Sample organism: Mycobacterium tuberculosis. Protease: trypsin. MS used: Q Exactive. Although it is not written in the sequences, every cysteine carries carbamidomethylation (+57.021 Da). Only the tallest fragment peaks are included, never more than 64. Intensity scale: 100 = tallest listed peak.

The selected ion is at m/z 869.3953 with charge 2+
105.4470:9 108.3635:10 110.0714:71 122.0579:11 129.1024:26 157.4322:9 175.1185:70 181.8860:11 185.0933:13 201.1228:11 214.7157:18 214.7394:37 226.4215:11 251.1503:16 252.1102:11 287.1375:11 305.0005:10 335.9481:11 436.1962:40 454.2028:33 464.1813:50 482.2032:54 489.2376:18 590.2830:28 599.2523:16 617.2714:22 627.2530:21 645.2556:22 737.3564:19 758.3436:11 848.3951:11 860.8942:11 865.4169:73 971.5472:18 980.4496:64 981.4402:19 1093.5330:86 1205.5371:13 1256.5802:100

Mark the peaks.
175.1185 is y1 | 489.2376 is y4 | 590.2830 is y5 | 737.3564 is y6 | 865.4169 is y7 | 980.4496 is y8 | 1093.5330 is y9 | 1256.5802 is y10 | 482.2032 is b5 | 645.2556 is b6 | 758.3436 is b7 | 287.1375 is y2-NH3 | 848.3951 is y7-NH3 | 464.1813 is b5-H2O | 627.2530 is b6-H2O | 454.2028 is a5 | 860.8942 is parent-NH3 2+ | 252.1102 is internal-GGH | 110.0714 is imm(H)

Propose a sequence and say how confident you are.
#1 ETGGHYLDQFTNAER | confident, 99%

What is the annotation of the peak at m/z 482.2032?
m/z 482.2032 is labelled b5, which refers to the first 5 residues (ETGGH), charge 1+.

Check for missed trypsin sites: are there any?
The peptide contains none.